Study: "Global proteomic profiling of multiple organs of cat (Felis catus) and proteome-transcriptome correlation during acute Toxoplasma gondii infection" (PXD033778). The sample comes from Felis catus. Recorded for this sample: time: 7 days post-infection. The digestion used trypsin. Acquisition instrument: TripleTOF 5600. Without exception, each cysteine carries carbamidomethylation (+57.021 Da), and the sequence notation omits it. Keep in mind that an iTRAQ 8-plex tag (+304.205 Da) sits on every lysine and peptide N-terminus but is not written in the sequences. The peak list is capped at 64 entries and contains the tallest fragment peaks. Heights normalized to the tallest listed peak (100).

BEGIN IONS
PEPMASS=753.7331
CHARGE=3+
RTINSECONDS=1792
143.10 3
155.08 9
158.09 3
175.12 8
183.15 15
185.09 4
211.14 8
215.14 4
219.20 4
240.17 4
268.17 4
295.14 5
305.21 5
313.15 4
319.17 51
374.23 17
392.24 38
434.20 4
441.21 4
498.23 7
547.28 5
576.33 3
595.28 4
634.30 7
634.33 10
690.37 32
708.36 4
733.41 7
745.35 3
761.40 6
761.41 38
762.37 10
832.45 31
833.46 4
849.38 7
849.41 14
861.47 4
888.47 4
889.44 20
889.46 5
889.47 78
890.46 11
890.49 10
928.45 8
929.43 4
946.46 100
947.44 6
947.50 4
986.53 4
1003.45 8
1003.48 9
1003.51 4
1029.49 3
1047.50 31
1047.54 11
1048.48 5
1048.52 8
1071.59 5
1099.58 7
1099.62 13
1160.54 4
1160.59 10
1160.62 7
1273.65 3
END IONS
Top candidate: SPSGGAAGPLLTPSQSLDGSR (prob. 99%)
Molecular formula: C88[13C]7H159N28[15N]O34
Calculated monoisotopic mass: 2258.1809 Da
Mass error: -1.5 ppm
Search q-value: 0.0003
Taxon: Felis catus
Precursor neutral mass: 2258.177 Da
Order not fixed by the main ion series: P2-S3, Q15-S16, G19-S20
Peak labels:
mz,ion
155.08,int GP
158.09,y1-17
175.12,y1
183.15,int PL-28
185.09,int PS
211.14,int PL
215.14,int LT
268.17,int GPL
295.14,int PSQ-18
313.15,int PSQ
319.17,y3
392.24,b1
434.20,y4
441.21,int PSGGAA
547.28,y5
576.33,b3
690.37,b5
733.41,a6
745.35,y7-17
761.41,b6
762.37,y7
832.45,b7
849.41,y8
861.47,a8
889.47,b8
928.45,y9-18
929.43,y9-17
946.46,y9
986.53,b9
1029.49,y10-18
1047.50,y10
1099.62,b10
1160.59,y11